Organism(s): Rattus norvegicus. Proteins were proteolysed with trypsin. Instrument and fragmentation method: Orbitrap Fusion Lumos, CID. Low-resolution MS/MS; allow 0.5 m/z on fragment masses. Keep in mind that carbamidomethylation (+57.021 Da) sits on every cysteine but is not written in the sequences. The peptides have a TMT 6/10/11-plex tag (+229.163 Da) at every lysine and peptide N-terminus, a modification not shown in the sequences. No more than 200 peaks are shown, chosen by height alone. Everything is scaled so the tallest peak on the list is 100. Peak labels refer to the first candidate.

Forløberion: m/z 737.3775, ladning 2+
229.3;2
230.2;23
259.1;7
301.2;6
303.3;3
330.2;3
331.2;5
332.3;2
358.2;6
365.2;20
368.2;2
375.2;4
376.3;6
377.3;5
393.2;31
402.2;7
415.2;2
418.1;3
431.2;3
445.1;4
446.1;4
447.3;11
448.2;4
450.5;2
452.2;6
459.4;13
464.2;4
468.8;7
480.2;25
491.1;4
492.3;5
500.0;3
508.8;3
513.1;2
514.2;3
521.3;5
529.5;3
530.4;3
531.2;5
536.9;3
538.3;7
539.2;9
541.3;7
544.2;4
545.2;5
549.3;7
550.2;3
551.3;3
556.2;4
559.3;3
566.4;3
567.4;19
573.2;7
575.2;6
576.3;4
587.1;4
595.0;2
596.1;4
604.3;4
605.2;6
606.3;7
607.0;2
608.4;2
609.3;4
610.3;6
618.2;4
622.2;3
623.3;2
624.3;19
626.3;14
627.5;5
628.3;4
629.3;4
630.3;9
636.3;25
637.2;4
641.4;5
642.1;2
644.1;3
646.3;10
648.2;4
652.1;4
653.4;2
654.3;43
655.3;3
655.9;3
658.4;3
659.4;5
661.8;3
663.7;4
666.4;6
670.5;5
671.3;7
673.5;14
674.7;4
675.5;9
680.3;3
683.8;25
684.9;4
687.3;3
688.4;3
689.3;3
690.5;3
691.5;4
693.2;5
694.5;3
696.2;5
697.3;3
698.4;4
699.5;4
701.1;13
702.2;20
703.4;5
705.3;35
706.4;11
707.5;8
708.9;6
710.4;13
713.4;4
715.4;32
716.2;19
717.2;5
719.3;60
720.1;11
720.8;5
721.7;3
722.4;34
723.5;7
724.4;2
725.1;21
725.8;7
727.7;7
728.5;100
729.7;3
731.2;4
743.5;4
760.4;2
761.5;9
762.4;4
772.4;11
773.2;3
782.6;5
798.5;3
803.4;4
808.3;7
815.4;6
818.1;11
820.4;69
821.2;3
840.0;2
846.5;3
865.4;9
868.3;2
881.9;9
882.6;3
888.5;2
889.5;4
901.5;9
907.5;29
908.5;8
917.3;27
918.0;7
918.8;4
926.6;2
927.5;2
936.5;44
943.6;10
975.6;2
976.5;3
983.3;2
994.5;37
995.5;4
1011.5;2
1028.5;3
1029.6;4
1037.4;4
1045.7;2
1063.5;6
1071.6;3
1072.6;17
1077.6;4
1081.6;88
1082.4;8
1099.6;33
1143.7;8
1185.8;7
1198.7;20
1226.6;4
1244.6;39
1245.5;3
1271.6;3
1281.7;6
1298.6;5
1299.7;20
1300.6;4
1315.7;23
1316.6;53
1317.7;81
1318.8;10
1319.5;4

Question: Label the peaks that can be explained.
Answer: y_3 375.2 | y_4 538.3 | y_5 609.3 | y_6 666.4 | y_8 820.4 | y_9 907.5 | y_10 994.5 | y_11 1081.6 | b_1 393.2 | b_2 480.2 | b_3 567.4 | b_4 654.3 | b_6 808.3 | b_7 865.4 | b_8 936.5 | b_9 1099.6 | b_10 1198.7 | b_11 1299.7 | y_4-NH3 521.3 | y_9-H2O 889.5 | y_10-H2O 976.5 | b_3-H2O 549.3 | b_4-H2O 636.3 | a_1 365.2 | a_4 626.3 | precursor-H2O++ 728.5 | b_3-H2O 13C 550.2 | b_4-H2O 13C 637.2 | b_4 13C 655.3 | y_8 13C 821.2 | y_10 13C 995.5 | y_11 13C 1082.4 | b_11 13C 1300.6

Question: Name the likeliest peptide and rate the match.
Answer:
1) YSSSPGGAYVTR	99%

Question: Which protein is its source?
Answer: Vimentin (Vim, P31000), residues 53 to 64.

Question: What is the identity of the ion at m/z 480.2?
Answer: The annotation at m/z 480.2 is b_2, which stands for the first 2 residues (YS), charge 1+.

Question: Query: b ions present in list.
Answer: b1, b2, b3, b4, b6, b7, b8, b9, b10 and b11.

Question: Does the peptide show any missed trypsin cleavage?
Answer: Missed sites: 0.